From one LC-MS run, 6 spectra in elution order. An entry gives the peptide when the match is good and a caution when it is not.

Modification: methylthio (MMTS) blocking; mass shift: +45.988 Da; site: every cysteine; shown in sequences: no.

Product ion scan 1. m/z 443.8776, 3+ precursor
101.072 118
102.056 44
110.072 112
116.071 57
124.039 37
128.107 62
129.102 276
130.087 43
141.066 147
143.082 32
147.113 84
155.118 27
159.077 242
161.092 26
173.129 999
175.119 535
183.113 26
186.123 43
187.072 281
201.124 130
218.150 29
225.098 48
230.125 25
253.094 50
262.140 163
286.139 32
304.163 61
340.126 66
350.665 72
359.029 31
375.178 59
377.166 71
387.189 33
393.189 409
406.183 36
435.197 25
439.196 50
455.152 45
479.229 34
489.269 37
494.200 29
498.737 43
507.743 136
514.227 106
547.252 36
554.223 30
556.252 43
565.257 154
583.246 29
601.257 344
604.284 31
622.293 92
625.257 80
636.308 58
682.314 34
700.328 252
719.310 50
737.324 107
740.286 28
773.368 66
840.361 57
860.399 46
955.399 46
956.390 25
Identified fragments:
- 101.072: immonium Q
- 129.102: y1-H2O
- 130.087: y1-NH3
- 141.066: b2-H2O
- 147.113: y1
- 159.077: b2
- 350.665: y5++
- 700.328: y5
Likeliest peptide: TGLAATDLQCYK
ID confidence: 0.30
Measured neutral mass: 1328.611 Da

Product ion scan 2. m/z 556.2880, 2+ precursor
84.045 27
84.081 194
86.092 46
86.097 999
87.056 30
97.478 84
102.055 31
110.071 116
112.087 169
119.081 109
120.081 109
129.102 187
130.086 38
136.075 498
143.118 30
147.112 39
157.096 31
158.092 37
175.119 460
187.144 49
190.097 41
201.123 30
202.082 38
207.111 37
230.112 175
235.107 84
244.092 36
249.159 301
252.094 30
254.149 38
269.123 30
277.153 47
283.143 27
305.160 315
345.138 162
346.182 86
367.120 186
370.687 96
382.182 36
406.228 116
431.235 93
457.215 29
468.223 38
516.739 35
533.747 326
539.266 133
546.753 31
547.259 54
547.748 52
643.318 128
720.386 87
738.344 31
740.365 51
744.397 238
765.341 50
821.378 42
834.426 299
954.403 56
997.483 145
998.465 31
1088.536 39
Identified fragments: none made
Likeliest peptide: unidentified
Measured neutral mass: 1110.561 Da

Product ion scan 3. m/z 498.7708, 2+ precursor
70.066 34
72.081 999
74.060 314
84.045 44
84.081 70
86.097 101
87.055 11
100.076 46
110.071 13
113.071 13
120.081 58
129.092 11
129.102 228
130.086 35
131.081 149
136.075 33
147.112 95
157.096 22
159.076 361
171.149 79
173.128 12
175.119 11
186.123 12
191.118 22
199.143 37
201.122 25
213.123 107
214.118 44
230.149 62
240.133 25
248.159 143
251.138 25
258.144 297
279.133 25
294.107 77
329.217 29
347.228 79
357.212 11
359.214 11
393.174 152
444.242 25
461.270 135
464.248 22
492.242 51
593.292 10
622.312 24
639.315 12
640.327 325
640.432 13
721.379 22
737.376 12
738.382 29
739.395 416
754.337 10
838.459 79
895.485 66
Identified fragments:
- 84.045: immonium E-H2O
- 84.081: immonium K-NH3
- 86.097: immonium L/I
- 129.102: y1-H2O
- 130.086: y1-NH3
- 131.081: a2
- 136.075: immonium Y
- 147.112: y1
- 159.076: b2
- 258.144: y2-H2O
- 329.217: ISK internal
- 393.174: b4
- 593.292: b6
- 721.379: b7
- 838.459: y7
Likeliest peptide: SAAYISKEK
ID confidence: 0.60
Measured neutral mass: 995.527 Da

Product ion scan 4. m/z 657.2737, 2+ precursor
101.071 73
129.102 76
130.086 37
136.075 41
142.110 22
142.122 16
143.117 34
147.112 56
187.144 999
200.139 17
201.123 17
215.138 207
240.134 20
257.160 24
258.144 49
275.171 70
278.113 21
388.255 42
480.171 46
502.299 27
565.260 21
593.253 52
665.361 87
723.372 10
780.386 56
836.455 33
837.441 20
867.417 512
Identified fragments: none made
Likeliest peptide: not identified
Measured neutral mass: 1312.533 Da

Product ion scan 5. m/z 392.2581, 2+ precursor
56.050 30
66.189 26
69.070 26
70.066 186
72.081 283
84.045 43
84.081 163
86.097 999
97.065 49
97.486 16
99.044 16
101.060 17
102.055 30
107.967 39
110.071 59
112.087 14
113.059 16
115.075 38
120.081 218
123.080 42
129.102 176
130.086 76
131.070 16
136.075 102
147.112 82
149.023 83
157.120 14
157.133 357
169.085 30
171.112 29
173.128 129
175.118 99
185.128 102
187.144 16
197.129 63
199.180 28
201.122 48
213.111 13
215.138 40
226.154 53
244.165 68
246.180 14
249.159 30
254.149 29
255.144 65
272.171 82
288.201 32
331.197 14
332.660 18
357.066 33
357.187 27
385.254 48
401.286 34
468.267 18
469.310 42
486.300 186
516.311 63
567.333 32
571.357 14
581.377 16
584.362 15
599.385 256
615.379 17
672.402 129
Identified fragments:
- 70.066: immonium P
- 86.097: immonium L/I
- 112.087: immonium R-NH3
- 157.133: a2
- 175.118: y1
- 185.128: b2
- 187.144: LT-CO internal
- 197.129: LT-H2O internal
- 215.138: LT internal
- 255.144: y2-NH3
- 272.171: y2
- 385.254: y3
- 486.300: y4
- 581.377: y5-H2O
- 599.385: y5
Likeliest peptide: AILTIPR
ID confidence: 0.80
Measured neutral mass: 782.502 Da

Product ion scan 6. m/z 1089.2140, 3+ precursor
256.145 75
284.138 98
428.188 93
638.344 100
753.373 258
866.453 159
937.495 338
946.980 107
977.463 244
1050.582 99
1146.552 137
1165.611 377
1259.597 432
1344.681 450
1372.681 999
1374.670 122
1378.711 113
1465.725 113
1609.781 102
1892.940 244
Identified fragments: none made
Likeliest peptide: unassigned
Measured neutral mass: 3264.620 Da

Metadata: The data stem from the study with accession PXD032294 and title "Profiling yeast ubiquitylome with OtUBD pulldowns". This one is from Saccharomyces cerevisiae. The peptides result from digestion with trypsin. For these measurements the instrument was Q Exactive.